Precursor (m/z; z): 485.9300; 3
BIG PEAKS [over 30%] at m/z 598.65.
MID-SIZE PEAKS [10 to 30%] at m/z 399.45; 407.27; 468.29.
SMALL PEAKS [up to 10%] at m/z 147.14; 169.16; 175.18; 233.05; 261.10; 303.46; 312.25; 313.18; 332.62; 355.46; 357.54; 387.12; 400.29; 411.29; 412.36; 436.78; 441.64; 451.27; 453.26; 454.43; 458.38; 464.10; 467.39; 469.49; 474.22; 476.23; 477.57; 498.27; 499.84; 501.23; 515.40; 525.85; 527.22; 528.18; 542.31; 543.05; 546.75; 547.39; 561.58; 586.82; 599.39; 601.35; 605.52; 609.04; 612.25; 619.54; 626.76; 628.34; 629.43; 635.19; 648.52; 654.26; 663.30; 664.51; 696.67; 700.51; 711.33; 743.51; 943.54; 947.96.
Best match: (cam)-QGQSGLLGPRSGGGK
Confidence in the match: speculative
Also possible: none close
Annotated peaks:
* 147.14 = y1
* 458.38 = b4
* 515.40 = b5
* 598.65 = b12(2+)
* 628.34 = b6

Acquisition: Sampled organism(s): Canis lupus familiaris. Sample details: strain: MDCK; material: extracellular vesicles from conditioned medium; medium: MEM with 5% exosome-depleted FBS; extract: ultracentrifugation pellet, tryptic digest. Digestion: trypsin. Source instrument: LTQ Orbitrap Elite. Fragment masses are of low resolution, good to about 0.5 m/z.